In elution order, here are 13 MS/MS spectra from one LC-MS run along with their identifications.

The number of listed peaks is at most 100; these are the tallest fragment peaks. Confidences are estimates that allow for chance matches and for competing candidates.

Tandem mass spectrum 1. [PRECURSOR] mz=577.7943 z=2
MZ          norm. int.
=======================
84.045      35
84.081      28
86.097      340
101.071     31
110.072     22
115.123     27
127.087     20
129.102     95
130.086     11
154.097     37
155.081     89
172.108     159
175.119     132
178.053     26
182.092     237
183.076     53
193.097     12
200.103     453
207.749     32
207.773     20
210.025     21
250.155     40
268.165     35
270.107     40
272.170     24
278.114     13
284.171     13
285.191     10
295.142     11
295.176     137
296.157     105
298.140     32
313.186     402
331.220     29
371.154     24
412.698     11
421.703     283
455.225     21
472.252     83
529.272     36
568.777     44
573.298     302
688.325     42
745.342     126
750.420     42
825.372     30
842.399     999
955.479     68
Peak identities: 175.12 [y1 +R]; 472.25 [y4 +PAE]; 573.30 [y5 +T]; 688.33 [y6 +D]; 745.34 [y7 +G]; 842.40 [y8 +P]; 421.70 [y8^2+]; 955.48 [y9 +I]; 200.10 [b2 +QA]; 313.19 [b3 +I]; 455.23 [y4-NH3]; 825.37 [y8-NH3]; 412.70 [y8-H2O^2+]; 182.09 [b2-H2O]; 183.08 [b2-NH3]; 295.18 [b3-H2O]; 296.16 [b3-NH3]; 101.07 [a1]; 172.11 [a2]; 285.19 [a3]; 127.09 [PG-CO internal]; 155.08 [PG internal]; 268.17 [IPG internal]; 270.11 [PGD internal]; 298.14 [PAE internal]; 371.15 [PGDT internal]; 84.05 [Imm-E-H2O]; 86.10 [Imm-L/I]
Proposed sequence: QAIPGDTPAER (confidence 0.99)
Calculated mass: 1153.5728 Da; Explained intensity: 88%

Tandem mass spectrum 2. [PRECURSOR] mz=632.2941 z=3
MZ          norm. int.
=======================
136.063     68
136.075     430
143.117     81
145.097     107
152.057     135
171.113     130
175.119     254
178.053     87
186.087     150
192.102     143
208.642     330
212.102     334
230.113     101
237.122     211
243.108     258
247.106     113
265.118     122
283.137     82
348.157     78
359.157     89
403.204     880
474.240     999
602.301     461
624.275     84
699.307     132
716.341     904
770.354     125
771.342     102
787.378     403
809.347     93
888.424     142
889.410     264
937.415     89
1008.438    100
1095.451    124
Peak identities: 175.12 [y1 +R]; 403.20 [y4 +GGN]; 474.24 [y5 +A]; 602.30 [y6 +Q]; 716.34 [y7 +N]; 787.38 [y8 +A]; 888.42 [y9 +T]; 265.12 [b2 +YT]; 770.35 [y8-NH3]; 247.11 [b2-H2O]; 348.16 [b3-H2O]; 237.12 [a2]; 186.09 [AN internal]; 212.10 [TQ-H2O internal]; 230.11 [TQ internal]; 243.11 [NQ internal]; 359.16 [TQE internal]; 136.08 [Imm-Y]
Proposed sequence: YTTQEANAGATANQAGGNR (confidence 0.90)
Calculated mass: 1893.8565 Da; Explained intensity: 74%

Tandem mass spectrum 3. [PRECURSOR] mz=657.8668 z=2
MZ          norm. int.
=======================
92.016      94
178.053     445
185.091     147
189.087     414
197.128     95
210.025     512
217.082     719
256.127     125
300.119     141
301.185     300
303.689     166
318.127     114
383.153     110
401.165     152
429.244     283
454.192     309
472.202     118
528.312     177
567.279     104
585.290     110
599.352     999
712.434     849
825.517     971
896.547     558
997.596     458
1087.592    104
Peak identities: 301.19 [y3 +GPK]; 429.24 [y4 +Q]; 528.31 [y5 +V]; 599.35 [y6 +A]; 712.43 [y7 +I]; 825.52 [y8 +L]; 896.55 [y9 +A]; 997.60 [y10 +T]; 217.08 [b2 +SE]; 318.13 [b3 +T]; 300.12 [b3-H2O]; 401.17 [b4-H2O]; 472.20 [b5-H2O]; 585.29 [b6-H2O]; 189.09 [a2]
Proposed sequence: SETTALIAVQGPK (confidence 0.99)
Calculated mass: 1313.7191 Da; Explained intensity: 74%

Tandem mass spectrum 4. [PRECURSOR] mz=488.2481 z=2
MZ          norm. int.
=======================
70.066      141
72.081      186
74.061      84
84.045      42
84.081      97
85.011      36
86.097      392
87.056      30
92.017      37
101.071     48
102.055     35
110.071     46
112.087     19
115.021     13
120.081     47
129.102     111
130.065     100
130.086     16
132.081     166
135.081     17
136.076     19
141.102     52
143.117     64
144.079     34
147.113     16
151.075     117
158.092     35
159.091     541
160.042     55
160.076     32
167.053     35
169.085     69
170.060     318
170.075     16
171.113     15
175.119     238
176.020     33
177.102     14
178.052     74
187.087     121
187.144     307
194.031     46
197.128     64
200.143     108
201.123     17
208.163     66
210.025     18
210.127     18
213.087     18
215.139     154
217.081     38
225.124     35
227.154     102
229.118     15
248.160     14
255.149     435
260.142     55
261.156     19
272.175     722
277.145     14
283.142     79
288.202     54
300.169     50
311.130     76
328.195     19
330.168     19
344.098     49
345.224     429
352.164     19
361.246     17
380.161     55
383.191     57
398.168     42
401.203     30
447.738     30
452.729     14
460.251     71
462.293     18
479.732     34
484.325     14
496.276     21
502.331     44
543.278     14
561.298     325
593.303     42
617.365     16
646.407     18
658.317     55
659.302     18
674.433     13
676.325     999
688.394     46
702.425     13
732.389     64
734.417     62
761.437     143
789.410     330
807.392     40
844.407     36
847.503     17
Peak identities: 175.12 [y1 +R]; 288.20 [y2 +L]; 345.22 [y3 +G]; 460.25 [y4 +D]; 561.30 [y5 +T]; 676.33 [y6 +D]; 789.41 [y7 +I]; 300.17 [b2 +WI]; 158.09 [y1-NH3]; 328.20 [y3-NH3]; 658.32 [y6-H2O]; 659.30 [y6-NH3]; 272.18 [a2]; 479.73 [p-NH3^2+]; 143.12 [GL-CO internal]; 171.11 [GL internal]; 201.12 [ID-CO internal]; 217.08 [DT internal]; 229.12 [ID internal]; 74.06 [Imm-T]; 86.10 [Imm-L/I]; 112.09 [Imm-R-NH3]; 159.09 [Imm-W]
Proposed sequence: WIDTDGLR (confidence 0.99)
Calculated mass: 974.4821 Da; Explained intensity: 49%
Another precursor seems to contribute: TLDALTITK/2 at m/z 488.29, with 147.11 [y1]; 215.14 [b2]; 248.16 [y2]; 330.17 [b3]; 361.25 [y3]; 401.20 [b4]; 462.29 [y4]; 761.44 [y7]

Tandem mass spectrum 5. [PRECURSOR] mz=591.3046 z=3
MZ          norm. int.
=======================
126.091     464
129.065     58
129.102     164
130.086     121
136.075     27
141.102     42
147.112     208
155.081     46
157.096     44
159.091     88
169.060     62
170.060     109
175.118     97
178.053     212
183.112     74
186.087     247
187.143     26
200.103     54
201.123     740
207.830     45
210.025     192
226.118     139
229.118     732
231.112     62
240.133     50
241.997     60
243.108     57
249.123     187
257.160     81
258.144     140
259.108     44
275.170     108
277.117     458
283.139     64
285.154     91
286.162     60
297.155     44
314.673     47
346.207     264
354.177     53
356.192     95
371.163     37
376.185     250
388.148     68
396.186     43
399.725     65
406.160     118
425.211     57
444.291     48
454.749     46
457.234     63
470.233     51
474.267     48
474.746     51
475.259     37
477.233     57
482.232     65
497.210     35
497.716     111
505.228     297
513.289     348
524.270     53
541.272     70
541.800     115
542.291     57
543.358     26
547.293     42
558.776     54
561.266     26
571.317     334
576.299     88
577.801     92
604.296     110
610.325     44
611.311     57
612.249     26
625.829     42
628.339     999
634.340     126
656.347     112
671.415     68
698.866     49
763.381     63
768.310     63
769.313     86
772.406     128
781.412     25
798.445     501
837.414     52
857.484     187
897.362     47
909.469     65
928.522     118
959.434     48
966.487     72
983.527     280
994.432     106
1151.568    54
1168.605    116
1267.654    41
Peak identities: 175.12 [y1 +R]; 656.35 [y6]; 577.80 [y11^2+]; 634.34 [y12^2+ +I]; 698.87 [y13^2+ +E]; 772.41 [y14^2+ +F]; 229.12 [b2 +VE]; 376.19 [b3 +F]; 505.23 [b4 +E]; 625.83 [y12-NH3^2+]; 201.12 [a2]; 477.23 [a4]; 243.11 [GQG internal]; 283.14 [GPQ internal]; 297.16 [PQA internal]; 354.18 [GPQA internal]; 356.19 [IGQG internal]; 371.16 [GQGQ internal]; 388.15 [EFE-H2O internal]; 406.16 [EFE internal]; 425.21 [PQAQ internal]
Proposed sequence: VEFEIGQGQKGPQAQR (confidence 0.90)
Calculated mass: 1770.9013 Da; Explained intensity: 27%

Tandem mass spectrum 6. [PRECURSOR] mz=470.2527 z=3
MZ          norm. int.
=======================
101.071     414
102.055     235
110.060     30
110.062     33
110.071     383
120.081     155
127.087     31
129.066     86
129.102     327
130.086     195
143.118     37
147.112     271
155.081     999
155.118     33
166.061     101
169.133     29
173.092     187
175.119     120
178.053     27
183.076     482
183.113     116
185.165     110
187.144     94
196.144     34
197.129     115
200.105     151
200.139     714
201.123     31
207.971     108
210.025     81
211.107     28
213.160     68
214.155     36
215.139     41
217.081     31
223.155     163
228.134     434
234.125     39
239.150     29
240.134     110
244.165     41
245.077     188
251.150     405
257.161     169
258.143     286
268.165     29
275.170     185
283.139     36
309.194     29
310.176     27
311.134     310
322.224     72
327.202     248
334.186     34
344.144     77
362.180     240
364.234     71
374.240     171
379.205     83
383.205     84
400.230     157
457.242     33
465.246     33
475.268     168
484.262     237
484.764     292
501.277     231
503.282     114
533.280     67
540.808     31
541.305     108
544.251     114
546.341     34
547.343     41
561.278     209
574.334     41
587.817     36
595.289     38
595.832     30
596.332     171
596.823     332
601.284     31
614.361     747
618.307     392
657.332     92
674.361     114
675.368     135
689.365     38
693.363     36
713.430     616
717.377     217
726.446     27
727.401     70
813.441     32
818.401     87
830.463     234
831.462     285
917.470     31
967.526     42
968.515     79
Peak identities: 147.11 [y1 +K]; 275.17 [y2 +Q]; 374.24 [y3 +V]; 503.28 [y4 +E]; 618.31 [y5 +D]; 717.38 [y6 +V]; 830.46 [y7 +L]; 967.53 [y8 +H]; 484.26 [y8^2+]; 540.81 [y9^2+ +I]; 129.10 [y1-H2O]; 130.09 [y1-NH3]; 257.16 [y2-H2O]; 258.14 [y2-NH3]; 601.28 [y5-NH3]; 813.44 [y7-NH3]; 475.27 [y8-H2O^2+]; 595.83 [y10-H2O^2+]; 596.33 [y10-NH3^2+]; 183.08 [b2-H2O]; 311.13 [b3-H2O]; 561.28 [b5-H2O]; 674.36 [b6-H2O]; 102.06 [a1]; 173.09 [a2]; 344.14 [VDE internal]; 364.23 [IHL internal]; 379.21 [QIH internal]; 465.25 [HLVD internal]; 101.07 [Imm-Q]; 110.07 [Imm-H]
Proposed sequence: EAQIHLVDEVQK (confidence 0.99)
Calculated mass: 1407.7358 Da; Explained intensity: 39%
Another precursor seems to contribute: NLVLTPGAR/2 at m/z 470.78, with 175.12 [y1]; 228.13 [b2]; 327.20 [b3]; 400.23 [y4]; 501.28 [y5]; 614.36 [y6]; 713.43 [y7]

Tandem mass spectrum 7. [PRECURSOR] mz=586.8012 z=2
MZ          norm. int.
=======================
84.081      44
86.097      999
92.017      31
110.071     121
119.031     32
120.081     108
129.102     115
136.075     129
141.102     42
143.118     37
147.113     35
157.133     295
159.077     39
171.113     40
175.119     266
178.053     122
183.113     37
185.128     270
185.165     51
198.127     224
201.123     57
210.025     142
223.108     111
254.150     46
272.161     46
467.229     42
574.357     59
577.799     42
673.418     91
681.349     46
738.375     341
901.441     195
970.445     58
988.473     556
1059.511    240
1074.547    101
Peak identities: 175.12 [y1 +R]; 467.23 [y3 +YE]; 681.35 [y5 +TL]; 738.38 [y6 +G]; 901.44 [y7 +Y]; 988.47 [y8 +S]; 1059.51 [y9 +A]; 185.13 [b2 +IA]; 272.16 [b3 +S]; 254.15 [b3-H2O]; 157.13 [a2]; 577.80 [p-H2O^2+]; 159.08 [AS internal]; 86.10 [Imm-L/I]; 136.08 [Imm-Y]
Proposed sequence: IASYGTLYER (confidence 0.99)
Calculated mass: 1171.5873 Da; Explained intensity: 68%

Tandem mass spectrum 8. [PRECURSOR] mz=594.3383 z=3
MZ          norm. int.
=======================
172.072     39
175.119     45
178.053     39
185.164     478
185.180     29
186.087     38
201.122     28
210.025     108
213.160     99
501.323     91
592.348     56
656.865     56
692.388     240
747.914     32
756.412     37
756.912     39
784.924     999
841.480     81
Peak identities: 175.12 [y1 +R]; 501.32 [y4 +AVR]; 592.35 [y11^2+]; 656.87 [y12^2+ +E]; 692.39 [y13^2+ +A]; 756.41 [y14^2+ +Q]; 784.92 [y15^2+ +G]; 841.48 [y16^2+ +I]; 213.16 [b2 +VI]; 747.91 [y14-NH3^2+]; 185.16 [a2]; 186.09 [GQ internal]; 756.91 [y14^2+ iso1]
Proposed sequence: VIGQAEAVQVVADAVRR (confidence 0.99)
Calculated mass: 1779.9955 Da; Explained intensity: 90%

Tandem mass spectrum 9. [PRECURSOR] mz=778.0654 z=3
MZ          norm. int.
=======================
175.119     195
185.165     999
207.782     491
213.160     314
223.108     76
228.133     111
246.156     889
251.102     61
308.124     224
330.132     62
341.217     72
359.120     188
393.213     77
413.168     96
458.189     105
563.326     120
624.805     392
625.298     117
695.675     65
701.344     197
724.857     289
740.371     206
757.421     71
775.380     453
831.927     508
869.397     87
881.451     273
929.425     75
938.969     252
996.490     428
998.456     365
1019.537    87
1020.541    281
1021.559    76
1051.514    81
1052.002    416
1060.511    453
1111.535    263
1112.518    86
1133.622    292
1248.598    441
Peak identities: 175.12 [y1 +R]; 246.16 [y2 +A]; 740.37 [y6]; 869.40 [y7 +E]; 998.46 [y8 +E]; 1111.54 [y9 +I]; 1248.60 [y10 +H]; 624.81 [y10^2+]; 724.86 [y12^2+ +SI]; 775.38 [y13^2+ +T]; 831.93 [y14^2+ +L]; 881.45 [y15^2+ +V]; 938.97 [y16^2+ +D]; 996.49 [y17^2+ +D]; 1060.51 [y18^2+ +Q]; 213.16 [b2 +LV]; 341.22 [b3 +Q]; 1051.51 [y18-H2O^2+]; 1052.00 [y18-NH3^2+]; 185.17 [a2]; 228.13 [VQ internal]; 330.13 [DDV internal]; 359.12 [QDD internal]; 458.19 [VQDD internal]
Proposed sequence: LVQDDVLTSIHIEEHEIDAR (confidence 0.99)
Calculated mass: 2331.1707 Da; Explained intensity: 76%

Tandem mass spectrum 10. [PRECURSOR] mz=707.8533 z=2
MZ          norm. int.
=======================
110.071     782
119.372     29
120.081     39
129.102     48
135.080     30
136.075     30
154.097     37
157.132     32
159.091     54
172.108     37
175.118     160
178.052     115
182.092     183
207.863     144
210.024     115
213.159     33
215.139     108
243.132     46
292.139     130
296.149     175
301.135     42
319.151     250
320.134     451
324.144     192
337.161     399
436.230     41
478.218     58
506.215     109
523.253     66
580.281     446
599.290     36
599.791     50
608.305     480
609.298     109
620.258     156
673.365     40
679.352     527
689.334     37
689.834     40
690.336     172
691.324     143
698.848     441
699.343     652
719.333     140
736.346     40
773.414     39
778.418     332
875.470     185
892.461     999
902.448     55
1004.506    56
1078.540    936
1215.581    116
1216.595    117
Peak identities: 175.12 [y1 +R]; 436.23 [y3 +NF]; 580.28 [y5 +GS]; 679.35 [y6 +V]; 778.42 [y7 +V]; 892.46 [y8 +N]; 1078.54 [y9 +W]; 608.31 [y10^2+ +H]; 337.16 [b3 +QAH]; 736.35 [b6 +WNV]; 599.29 [y10-H2O^2+]; 599.79 [y10-NH3^2+]; 182.09 [b2-H2O]; 319.15 [b3-H2O]; 320.13 [b3-NH3]; 506.22 [b4-NH3]; 620.26 [b5-NH3]; 172.11 [a2]; 698.85 [p-H2O^2+]; 699.34 [p-NH3^2+]; 296.15 [HW-CO internal]; 324.14 [HW internal]; 110.07 [Imm-H]; 120.08 [Imm-F]; 159.09 [Imm-W]
Proposed sequence: QAHWNVVGSNFR (confidence 0.99)
Calculated mass: 1413.6902 Da; Explained intensity: 78%

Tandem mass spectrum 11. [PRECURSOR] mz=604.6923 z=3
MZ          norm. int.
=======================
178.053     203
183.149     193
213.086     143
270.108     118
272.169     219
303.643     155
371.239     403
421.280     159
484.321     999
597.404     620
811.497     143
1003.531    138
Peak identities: 272.17 [y2 +PR]; 371.24 [y3 +V]; 484.32 [y4 +L]; 597.40 [y5 +L]; 811.50 [y7 +DV]; 421.28 [b4]; 183.15 [a2]; 213.09 [PD internal]; 270.11 [GPD internal]
Proposed sequence: LPPLPDLTGPDVLLVPR (confidence 0.90)
Calculated mass: 1811.0557 Da; Explained intensity: 86%

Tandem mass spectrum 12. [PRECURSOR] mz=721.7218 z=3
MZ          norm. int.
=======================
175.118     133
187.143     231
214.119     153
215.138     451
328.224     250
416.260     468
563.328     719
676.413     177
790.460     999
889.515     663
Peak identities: 175.12 [y1 +R]; 416.26 [y4 +GAL]; 563.33 [y5 +F]; 676.41 [y6 +L]; 790.46 [y7 +N]; 889.52 [y8 +V]; 215.14 [b2 +TL]; 328.22 [b3 +L]; 187.14 [a2]; 214.12 [VN internal]
Proposed sequence: TLLFGPSSDAEGVVNLFGALR (confidence 0.90)
Calculated mass: 2162.1372 Da; Explained intensity: 100%

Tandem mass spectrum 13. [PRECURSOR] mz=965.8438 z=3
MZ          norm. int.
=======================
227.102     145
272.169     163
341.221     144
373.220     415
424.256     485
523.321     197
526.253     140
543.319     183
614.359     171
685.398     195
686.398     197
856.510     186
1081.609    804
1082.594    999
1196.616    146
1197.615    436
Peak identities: 272.17 [y2 +PR]; 373.22 [y3 +T]; 543.32 [y5 +AV]; 614.36 [y6 +A]; 685.40 [y7 +A]; 1081.61 [y11]; 1196.62 [y12 +D]; 341.22 [b4]; 424.26 [b5-H2O]; 523.32 [b6-H2O]; 227.10 [PE internal]; 526.25 [PVDVD internal]
Proposed sequence: LGAVTVPVDVDAATYNLDPEAVAAAVTPR (confidence 0.90)
Calculated mass: 2894.5026 Da; Explained intensity: 64%

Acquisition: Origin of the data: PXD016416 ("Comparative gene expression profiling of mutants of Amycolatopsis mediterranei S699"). This sample is of Amycolatopsis mediterranei S699 origin. Sample details: material: cells. Digested with trypsin. For these measurements the instrument was Q Exactive.